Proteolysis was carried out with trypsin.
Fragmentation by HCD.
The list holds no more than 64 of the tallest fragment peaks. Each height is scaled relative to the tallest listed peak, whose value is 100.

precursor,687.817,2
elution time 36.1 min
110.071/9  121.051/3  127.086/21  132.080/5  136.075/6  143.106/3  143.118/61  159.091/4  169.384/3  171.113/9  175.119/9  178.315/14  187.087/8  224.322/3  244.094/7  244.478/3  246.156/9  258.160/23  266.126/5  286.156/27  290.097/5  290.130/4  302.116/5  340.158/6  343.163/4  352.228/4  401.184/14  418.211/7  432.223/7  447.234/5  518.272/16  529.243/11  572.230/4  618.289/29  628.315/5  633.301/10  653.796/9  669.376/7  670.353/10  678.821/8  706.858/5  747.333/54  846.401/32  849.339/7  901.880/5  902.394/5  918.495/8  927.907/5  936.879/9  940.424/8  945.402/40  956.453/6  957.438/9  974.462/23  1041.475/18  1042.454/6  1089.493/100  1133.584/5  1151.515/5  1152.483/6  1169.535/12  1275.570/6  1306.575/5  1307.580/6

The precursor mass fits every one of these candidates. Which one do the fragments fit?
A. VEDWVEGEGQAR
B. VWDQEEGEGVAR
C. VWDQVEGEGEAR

Answer C: VWDQVEGEGEAR.

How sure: 99%
Ion assignments:
- 159.091: W immonium
- 175.119: y(1)
- 244.094: internal-DQ
- 246.156: y(2)
- 258.160: a(2)
- 286.156: b(2)
- 302.116: internal-WD
- 343.163: internal-DQV
- 401.184: b(3)
- 432.223: y(4)
- 529.243: b(4)
- 618.289: y(6)
- 628.315: b(5)
- 678.821: precursor-H2O^2
- 747.333: y(7)
- 846.401: y(8)
- 956.453: y(9)-H2O
- 957.438: y(9)-NH3
- 974.462: y(9)
- 1089.493: y(10)
- 1275.570: y(11)